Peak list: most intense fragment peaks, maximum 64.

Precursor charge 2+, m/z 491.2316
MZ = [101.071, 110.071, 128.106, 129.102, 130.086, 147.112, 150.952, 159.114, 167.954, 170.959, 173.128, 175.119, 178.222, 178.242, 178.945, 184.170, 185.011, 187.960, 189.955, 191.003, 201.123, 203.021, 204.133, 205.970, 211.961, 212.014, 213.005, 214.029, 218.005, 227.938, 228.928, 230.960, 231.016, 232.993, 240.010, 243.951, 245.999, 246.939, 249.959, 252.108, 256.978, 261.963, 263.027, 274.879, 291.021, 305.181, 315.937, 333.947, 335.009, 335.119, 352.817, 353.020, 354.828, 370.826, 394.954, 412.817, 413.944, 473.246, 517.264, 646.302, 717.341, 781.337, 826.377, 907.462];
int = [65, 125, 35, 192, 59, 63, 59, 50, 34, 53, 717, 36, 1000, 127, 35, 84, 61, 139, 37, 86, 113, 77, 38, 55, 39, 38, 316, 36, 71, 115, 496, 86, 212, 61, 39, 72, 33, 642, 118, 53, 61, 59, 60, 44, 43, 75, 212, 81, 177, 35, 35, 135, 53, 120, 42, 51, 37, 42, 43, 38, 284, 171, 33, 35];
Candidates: {"TVAEM[Oxidation]ETGK": 0.98}
Chemical formula: C39H68N10O17S
Monoisotopic mass: 980.4485 Da
Precursor error: +0.2 ppm
Share of listed intensity explained: 23%
Bonds covered: 4 of 8
Fragment matches: y1-18 129.102, y1-17 130.086, y1 147.112, a2 173.128, b2 201.123, y2 204.133, y3 305.181, y6-64 646.302, y7-64 717.341, y7 781.337

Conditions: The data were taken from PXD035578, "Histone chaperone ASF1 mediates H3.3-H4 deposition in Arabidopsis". Species of origin: Arabidopsis thaliana. Sample details: strain: Col-0; method: IP-MS, 140 min gradient, Orbitrap. The proteins were cleaved with trypsin. Which fragmentation method? HCD.